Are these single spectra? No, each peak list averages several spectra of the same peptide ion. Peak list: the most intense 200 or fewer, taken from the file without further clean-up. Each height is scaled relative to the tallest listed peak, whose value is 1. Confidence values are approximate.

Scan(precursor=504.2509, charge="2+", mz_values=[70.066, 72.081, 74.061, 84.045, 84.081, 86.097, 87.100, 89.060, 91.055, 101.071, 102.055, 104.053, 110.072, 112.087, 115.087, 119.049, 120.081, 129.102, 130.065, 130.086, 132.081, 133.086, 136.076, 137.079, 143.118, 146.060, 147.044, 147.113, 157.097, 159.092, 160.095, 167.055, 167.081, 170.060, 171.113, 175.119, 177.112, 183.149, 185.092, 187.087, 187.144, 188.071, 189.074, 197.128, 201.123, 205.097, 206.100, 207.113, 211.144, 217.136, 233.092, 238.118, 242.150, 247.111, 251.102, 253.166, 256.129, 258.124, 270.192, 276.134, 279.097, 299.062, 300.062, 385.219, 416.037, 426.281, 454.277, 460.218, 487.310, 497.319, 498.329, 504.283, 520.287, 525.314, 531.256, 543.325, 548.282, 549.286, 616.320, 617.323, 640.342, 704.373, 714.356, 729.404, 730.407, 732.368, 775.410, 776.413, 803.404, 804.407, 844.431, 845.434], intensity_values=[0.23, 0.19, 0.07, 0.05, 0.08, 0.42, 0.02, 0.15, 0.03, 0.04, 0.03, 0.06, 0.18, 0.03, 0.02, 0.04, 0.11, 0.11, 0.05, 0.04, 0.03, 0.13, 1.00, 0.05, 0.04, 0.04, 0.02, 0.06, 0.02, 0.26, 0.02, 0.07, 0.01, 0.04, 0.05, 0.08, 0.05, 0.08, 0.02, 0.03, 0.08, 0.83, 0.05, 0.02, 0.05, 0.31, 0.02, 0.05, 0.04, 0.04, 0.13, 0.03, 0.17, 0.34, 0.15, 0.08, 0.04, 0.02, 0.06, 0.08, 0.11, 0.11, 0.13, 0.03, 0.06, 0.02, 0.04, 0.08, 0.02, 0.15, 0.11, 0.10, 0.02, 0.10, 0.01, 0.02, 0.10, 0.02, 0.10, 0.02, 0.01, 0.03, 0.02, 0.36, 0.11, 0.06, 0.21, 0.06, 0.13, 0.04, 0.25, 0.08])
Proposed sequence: YDLRPSAW [very high]
Molecular formula: C47H66N12O13 | Explained intensity: 50% | Protein match: Glucans biosynthesis protein G (mdoG, P33136) | Protein positions: 329-336 | Species: Escherichia coli | Residues the ladder does not order: P5-S6
Explained peaks:
205.097: y(1) +W
276.134: y(2) +A
460.218: y(4) +PS
616.320: y(5) +R
729.404: y(6) +L
844.431: y(7) +D
279.097: b(2) +YD
548.282: b(4) +LR
732.368: b(6) +PS
803.404: b(7) +A
187.087: y(1)-H2O
258.124: y(2)-H2O
531.256: b(4)-NH3
714.356: b(6)-H2O
251.102: a(2)
520.287: a(4)
704.373: a(6)
775.410: a(7)
157.097: PS-CO internal
167.081: PS-H2O internal
185.092: PS internal
238.118: PSA-H2O internal
256.129: PSA internal
270.192: LR internal
385.219: DLR internal
454.277: LRPS internal
70.066: imm. P
86.097: imm. L/I
112.087: imm. R-NH3
136.076: imm. Y
159.092: imm. W
87.100: imm. L/I iso1
137.079: imm. Y iso1
160.095: imm. W iso1
206.100: y(1) iso1
549.286: b(4) iso1
617.323: y(5) iso1
730.407: y(6) iso1
776.413: a(7) iso1
804.407: b(7) iso1
845.434: y(7) iso1

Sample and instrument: Origin (species): Escherichia coli. Spectra were acquired by HCD fragmentation.